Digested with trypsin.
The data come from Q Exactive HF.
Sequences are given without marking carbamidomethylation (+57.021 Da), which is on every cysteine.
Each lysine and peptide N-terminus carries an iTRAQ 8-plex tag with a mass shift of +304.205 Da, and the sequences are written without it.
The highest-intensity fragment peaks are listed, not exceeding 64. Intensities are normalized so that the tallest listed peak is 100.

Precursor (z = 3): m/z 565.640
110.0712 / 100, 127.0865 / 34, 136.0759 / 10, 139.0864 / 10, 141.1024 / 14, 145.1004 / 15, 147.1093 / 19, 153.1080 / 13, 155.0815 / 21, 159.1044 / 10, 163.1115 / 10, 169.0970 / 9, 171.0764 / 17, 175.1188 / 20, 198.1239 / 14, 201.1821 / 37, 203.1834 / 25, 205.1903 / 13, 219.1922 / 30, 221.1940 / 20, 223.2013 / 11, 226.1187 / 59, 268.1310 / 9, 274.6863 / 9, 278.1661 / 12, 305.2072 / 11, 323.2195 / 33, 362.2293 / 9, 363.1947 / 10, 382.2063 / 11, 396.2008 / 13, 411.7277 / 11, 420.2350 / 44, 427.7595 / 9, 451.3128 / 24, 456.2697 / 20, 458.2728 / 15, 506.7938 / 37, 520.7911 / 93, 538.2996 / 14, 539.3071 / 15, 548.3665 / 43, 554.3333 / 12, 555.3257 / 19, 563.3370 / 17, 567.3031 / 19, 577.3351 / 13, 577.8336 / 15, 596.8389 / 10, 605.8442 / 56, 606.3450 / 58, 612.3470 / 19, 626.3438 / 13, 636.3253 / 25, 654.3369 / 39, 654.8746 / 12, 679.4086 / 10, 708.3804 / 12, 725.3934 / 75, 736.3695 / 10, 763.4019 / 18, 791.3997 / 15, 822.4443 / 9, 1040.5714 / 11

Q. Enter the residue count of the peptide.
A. It has 9 residues.

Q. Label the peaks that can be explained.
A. 110.0712 = imm. H, 274.6863 = y2(2+), 396.2008 = b4(2+), 420.2350 = b1, 451.3128 = y1, 539.3071 = a2, 548.3665 = y2, 567.3031 = b2, 626.3438 = a3, 636.3253 = b3-H2O, 654.3369 = b3, 679.4086 = y3, 763.4019 = a4, 791.3997 = b4

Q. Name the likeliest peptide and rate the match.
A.
1) DFSHPQMPK, near certain, 99%

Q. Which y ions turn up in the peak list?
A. y1, y2 and y3.